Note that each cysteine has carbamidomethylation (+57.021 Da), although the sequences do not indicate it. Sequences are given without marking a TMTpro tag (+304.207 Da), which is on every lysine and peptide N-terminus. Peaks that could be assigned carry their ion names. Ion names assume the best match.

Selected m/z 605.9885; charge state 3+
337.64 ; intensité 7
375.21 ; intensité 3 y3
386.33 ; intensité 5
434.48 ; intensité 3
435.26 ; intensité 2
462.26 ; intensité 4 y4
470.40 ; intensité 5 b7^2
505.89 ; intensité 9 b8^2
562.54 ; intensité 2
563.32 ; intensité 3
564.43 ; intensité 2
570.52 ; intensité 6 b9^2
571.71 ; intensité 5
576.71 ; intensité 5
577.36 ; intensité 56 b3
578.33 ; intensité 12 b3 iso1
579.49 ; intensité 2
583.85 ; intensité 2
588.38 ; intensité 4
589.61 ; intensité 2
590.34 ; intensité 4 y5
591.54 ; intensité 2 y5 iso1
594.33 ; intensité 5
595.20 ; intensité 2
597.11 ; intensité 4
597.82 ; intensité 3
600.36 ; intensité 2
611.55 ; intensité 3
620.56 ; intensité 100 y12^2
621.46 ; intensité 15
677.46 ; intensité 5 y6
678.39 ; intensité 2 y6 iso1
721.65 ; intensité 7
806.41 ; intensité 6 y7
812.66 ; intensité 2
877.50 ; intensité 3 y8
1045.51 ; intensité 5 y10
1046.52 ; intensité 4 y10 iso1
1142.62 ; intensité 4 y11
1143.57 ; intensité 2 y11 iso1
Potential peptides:
1. GSQPPPAAESQSSLR	confident
Mods: only the fixed ones
Molecular formula: C70[13C]7H127N21[15N]2O27
Theoretical neutral mass: 1814.9447 Da
Precursor mass error: -0.6 ppm
Matched intensity: 73%
Protein: Band 4.1-like protein 2 (EPB41L2, O43491)
Protein positions: 46-60
Protein's organism: Homo sapiens
Measured neutral mass: 1814.944 Da

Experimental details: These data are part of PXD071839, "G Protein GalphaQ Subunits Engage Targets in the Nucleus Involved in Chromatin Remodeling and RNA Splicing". Sample source (organism): Homo sapiens. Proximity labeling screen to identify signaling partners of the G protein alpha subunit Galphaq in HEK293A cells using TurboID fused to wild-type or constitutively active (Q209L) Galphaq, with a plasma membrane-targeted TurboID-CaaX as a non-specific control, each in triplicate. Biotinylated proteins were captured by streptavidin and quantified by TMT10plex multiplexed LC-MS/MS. The sample: strain: HEK293A; material: cells; extract: streptavidin pulldown of biotinylated proteins; multiplexed conditions: Galphaq(Q209L)-TurboID, Galphaq(wild type)-TurboID, TurboID-CaaX control. The proteins underwent trypsin digestion. Fragmentation: CID; instrument: Orbitrap Fusion. Fragment m/z values are accurate only to about 0.5.